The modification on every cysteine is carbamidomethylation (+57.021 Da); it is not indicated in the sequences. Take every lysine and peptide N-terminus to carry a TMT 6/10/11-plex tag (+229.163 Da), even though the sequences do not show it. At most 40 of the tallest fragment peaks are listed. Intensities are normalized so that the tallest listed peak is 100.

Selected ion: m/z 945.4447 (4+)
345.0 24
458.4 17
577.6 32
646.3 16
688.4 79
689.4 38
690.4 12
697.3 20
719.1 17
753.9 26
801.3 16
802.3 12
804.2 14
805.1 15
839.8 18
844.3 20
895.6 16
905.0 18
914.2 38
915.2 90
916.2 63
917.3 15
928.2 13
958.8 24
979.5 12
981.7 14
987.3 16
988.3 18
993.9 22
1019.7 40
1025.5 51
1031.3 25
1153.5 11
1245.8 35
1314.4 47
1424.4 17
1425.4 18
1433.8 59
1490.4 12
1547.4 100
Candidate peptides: {"AEGNN(+0.98)QAPGEEEEEEEEATNTHPPASLPSQK": "very low, 25%", "AEGN(+0.98)NQAPGEEEEEEEEATNTHPPASLPSQK": "very low, 25%", "AEGNNQAPGEEEEEEEEATN(+0.98)THPPASLPSQK": "very low, 15%", "AEGNNQ(+0.98)APGEEEEEEEEATNTHPPASLPSQK": "very low, 10%"}
Neutral mass: 3777.750 Da
Matched peaks (top candidate): 577.6 y9++, 646.3 y16+++ or y10++, 688.4 y4, 689.4 y4 iso1, 801.3 y5, 804.2 y13++, 844.3 b6, 915.2 b7, 916.2 b7 iso1, 987.3 b16++, 1153.5 y9

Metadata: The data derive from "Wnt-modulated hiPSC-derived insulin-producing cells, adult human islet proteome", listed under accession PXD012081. In terms of species, the sample is from Homo sapiens. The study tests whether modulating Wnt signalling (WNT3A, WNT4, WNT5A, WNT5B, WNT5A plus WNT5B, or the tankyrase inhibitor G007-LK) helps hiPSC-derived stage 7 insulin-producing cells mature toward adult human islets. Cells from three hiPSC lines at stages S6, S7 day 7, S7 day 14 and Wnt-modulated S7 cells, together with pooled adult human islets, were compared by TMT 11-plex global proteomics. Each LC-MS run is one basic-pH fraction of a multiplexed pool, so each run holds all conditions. Sample conditions: run type: fraction series; material: hiPSC-derived pancreatic endocrine cells and adult pancreatic islets (mixed in TMT pool); extract: basic pH reversed-phase peptide fraction. Enzyme used for proteolysis: trypsin. These are CID spectra acquired on Orbitrap Fusion. MS2 resolution: low (0.5 m/z tolerance).